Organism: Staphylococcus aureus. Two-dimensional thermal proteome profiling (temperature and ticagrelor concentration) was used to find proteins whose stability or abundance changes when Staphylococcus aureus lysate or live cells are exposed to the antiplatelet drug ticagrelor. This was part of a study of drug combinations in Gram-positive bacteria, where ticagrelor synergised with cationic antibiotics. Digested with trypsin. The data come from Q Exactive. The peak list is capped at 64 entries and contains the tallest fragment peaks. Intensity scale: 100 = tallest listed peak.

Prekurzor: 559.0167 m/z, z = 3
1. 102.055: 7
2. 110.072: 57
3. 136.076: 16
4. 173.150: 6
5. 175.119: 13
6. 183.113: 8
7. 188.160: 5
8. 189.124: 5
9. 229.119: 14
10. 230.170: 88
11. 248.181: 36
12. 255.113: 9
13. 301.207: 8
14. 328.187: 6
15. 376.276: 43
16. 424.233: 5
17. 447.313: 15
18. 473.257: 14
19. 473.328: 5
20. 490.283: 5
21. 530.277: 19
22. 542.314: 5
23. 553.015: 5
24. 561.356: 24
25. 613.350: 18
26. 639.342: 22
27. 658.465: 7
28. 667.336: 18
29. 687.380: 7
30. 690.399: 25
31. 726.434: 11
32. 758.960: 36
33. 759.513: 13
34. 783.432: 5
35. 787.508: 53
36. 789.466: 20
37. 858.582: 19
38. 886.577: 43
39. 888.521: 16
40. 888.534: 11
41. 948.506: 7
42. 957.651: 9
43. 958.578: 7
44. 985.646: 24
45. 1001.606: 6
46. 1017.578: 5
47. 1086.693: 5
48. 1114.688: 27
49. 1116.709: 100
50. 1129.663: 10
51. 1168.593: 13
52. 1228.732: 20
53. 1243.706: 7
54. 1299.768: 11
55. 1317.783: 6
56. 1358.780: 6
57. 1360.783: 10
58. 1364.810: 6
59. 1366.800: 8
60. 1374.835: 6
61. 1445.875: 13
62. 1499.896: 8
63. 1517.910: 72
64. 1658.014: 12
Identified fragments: 230.170: tag ion, 787.508: b3+, 886.577: b4+, 376.276: y1+, 1114.688: b6+, 690.399: y4+, 561.356: y3+, 985.646: b5+, 1228.732: b7+, 789.466: y5+, 858.582: a4+, 447.313: y2+, 759.513: a3+, 888.534: y6+, 1299.768: b8+, 957.651: a5+, 301.207: b1+, 102.055: imm E, 658.465: b2+, 1374.835: y8+, 328.187: int. EVV, 553.015: precursor-H2O+++, 1086.693: a6+, 1017.578: y7+
Leading candidate: [TMT6plex]-AK[TMT6plex]EVVENAK[TMT6plex], 99%
Modified residues: a TMT 6/10/11-plex tag on the N-terminus, a TMT 6/10/11-plex tag on K2 and a TMT 6/10/11-plex tag on K9
Calculated monoisotopic mass: 1674.0285 Da
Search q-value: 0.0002